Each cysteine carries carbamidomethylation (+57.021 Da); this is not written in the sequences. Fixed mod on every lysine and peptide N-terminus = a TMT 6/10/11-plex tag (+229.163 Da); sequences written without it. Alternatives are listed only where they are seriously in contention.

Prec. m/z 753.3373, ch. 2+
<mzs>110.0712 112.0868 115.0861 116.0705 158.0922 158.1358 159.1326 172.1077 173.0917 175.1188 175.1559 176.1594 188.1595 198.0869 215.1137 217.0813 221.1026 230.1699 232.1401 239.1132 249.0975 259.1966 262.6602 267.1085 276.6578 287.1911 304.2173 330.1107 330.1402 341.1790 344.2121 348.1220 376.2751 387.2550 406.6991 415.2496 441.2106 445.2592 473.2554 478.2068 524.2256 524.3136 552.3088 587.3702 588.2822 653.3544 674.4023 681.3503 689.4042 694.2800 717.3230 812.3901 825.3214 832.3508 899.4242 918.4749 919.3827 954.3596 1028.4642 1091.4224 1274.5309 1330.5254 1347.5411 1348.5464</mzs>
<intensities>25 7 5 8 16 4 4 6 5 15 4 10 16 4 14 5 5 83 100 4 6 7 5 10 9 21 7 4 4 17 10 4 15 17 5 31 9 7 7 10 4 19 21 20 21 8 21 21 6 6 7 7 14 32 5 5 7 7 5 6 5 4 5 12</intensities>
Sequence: GQHEMSEMDGR
Certainty: very strong, 99%
Formula: C56[13C]4H97N18[15N]O22S2; Calculated monoisotopic mass: 1504.6602 Da; Share of listed intensity explained: 64%; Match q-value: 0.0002; Source protein: Desmoglein-2 (DSG2, Q14126); Residues: 707-717; Measured neutral mass: 1504.660 Da
Labelled peaks:
m/z 175.1188: y1
m/z 232.1401: y2
m/z 478.2068: y4
m/z 694.2800: y6
m/z 825.3214: y7
m/z 954.3596: y8
m/z 1091.4224: y9
m/z 287.1911: b1
m/z 415.2496: b2
m/z 552.3088: b3
m/z 681.3503: b4
m/z 812.3901: b5
m/z 406.6991: b5²⁺
m/z 899.4242: b6
m/z 1028.4642: b7
m/z 1274.5309: b9
m/z 158.0922: y1-NH3
m/z 215.1137: y2-NH3
m/z 330.1402: y3-NH3
m/z 441.2106: b6-H2O²⁺
m/z 259.1966: a1
m/z 387.2550: a2
m/z 524.3136: a3
m/z 653.3544: a4
m/z 217.0813: int SE
m/z 239.1132: int HE-CO
m/z 249.0975: int HE-H2O
m/z 267.1085: int HE
m/z 330.1107: int EMS-H2O
m/z 348.1220: int EMS
m/z 110.0712: Imm-H
m/z 112.0868: Imm-R-NH3
m/z 230.1699: whole tag

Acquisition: Sample: Homo sapiens. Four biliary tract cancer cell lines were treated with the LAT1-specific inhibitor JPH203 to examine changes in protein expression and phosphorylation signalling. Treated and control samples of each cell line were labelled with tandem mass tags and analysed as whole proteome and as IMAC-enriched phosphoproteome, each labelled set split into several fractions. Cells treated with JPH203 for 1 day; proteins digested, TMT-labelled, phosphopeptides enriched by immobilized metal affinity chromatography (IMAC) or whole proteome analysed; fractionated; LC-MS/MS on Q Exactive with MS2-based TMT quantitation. Sample details: strain: KKU-213; material: biliary tract cancer cells; extract: whole proteome. Protease used: trypsin. The measurements were made on Q Exactive.